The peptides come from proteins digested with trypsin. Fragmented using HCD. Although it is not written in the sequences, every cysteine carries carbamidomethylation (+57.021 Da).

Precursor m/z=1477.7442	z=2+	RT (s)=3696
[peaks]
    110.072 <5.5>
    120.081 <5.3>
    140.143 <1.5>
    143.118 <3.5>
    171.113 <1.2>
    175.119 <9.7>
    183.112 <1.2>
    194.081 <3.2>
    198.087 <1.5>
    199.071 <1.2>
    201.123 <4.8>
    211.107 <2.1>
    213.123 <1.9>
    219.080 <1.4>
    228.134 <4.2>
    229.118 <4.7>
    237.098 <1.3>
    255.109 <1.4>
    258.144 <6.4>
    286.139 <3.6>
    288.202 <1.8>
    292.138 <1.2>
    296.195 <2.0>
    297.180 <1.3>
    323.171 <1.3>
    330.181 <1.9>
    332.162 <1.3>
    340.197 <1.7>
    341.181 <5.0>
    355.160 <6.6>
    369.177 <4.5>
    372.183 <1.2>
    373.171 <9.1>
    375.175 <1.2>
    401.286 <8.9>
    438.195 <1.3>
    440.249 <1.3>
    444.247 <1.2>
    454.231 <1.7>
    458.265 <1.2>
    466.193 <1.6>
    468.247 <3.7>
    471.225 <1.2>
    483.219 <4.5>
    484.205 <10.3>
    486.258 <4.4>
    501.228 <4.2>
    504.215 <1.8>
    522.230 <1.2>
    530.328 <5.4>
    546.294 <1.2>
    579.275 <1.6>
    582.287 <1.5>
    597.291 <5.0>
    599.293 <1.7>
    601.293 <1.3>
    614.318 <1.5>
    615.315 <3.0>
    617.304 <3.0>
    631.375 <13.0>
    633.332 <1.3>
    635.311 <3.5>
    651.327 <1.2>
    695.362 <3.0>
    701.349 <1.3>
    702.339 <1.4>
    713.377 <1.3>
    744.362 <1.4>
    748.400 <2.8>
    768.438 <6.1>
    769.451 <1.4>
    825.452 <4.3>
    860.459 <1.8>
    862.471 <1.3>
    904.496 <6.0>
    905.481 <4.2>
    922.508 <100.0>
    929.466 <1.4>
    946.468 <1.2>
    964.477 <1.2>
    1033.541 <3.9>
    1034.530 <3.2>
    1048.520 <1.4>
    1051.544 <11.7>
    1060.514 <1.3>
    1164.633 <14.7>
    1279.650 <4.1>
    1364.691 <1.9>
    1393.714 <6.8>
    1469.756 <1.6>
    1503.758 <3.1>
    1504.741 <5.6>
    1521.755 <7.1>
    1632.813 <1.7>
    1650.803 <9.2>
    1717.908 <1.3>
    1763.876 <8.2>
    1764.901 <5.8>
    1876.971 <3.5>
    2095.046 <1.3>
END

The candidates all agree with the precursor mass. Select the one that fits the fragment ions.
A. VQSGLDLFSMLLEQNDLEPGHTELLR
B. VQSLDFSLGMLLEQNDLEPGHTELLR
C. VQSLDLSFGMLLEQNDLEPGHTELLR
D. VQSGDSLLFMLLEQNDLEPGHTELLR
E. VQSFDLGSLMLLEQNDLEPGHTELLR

Option A. b and y ions with a match: 21 for A, 17 for B, 17 for C, 18 for D and 17 for E.

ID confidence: secure
Fragment ions: 110.072: imm H, 120.081: imm F, 143.118: GL-28 internal, 171.113: GL internal, 175.119: y1, 201.123: LD-28 internal, 211.107: b2-17, 219.080: SM internal, 228.134: b2, 229.118: LD internal, 258.144: SGL internal, 286.139: GLD internal, 288.202: y2, 292.138: PGH internal, 332.162: SML internal, 355.160: b4-17, 372.183: b4, 373.171: SGLD internal, 401.286: y3, 468.247: b5-17, 522.230: PGHTE internal, 530.328: y4, 582.287: b6-18, 631.375: y5, 635.311: PGHTEL internal, 695.362: b7-18, 713.377: b7, 768.438: y6, 825.452: y7, 860.459: b8, 904.496: y8-18, 905.481: y8-17, 922.508: y8, 929.466: b9-18, 1033.541: y9-18, 1034.530: y9-17, 1051.544: y9, 1060.514: b10-18, 1164.633: y10, 1279.650: y11, 1393.714: y12, 1503.758: y13-18, 1504.741: y13-17, 1521.755: y13, 1632.813: y14-18, 1650.803: y14, 1763.876: y15, 1876.971: y16, 2095.046: y18